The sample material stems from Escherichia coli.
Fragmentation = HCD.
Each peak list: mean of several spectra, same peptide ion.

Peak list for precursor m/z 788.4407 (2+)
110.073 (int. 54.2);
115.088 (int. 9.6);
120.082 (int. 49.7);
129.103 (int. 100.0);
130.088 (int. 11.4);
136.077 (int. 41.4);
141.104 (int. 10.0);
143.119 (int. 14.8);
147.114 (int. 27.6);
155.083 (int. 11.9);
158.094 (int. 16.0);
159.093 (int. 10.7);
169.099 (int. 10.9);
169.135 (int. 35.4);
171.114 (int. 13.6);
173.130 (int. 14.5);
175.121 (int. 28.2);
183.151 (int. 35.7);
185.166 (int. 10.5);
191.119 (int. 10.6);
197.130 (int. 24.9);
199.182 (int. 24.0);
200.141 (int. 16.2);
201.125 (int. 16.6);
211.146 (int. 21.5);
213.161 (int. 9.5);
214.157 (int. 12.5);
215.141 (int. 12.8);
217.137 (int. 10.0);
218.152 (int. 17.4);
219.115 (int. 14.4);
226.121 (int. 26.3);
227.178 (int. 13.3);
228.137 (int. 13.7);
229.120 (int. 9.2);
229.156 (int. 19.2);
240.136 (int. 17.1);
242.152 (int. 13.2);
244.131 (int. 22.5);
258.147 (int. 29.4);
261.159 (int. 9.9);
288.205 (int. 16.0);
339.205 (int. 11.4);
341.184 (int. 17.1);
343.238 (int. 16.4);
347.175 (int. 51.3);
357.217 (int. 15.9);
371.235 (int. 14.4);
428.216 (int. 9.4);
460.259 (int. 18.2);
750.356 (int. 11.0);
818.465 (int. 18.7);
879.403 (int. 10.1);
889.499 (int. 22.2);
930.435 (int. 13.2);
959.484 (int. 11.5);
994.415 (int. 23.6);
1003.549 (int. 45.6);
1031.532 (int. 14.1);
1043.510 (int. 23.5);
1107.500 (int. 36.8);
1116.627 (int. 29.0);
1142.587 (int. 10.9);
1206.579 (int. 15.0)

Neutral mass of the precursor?
It is 1574.867 Da, since (m/z − 1.00728) × 2 gives that value.

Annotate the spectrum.
  147.11 y1 +K
  218.15 y2 +A
  818.47 y8
  889.50 y9 +A
  1003.55 y10 +N
  1116.63 y11 +L
  219.12 b2 +FA
  347.18 b3 +Q
  460.26 b4 +L
  129.10 y1-H2O
  130.09 y1-NH3
  200.14 y2-H2O
  201.13 y2-NH3
  191.12 a2
  120.08 imm F

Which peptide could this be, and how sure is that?
- FAQLLNATSVEAIAK, probability 85%
- FAQLINATSVEAIAK, probability 10%

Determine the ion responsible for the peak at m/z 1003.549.
The annotation at m/z 1003.549 is y10, which stands for the last 10 residues (NATSVEAIAK), charge 1+.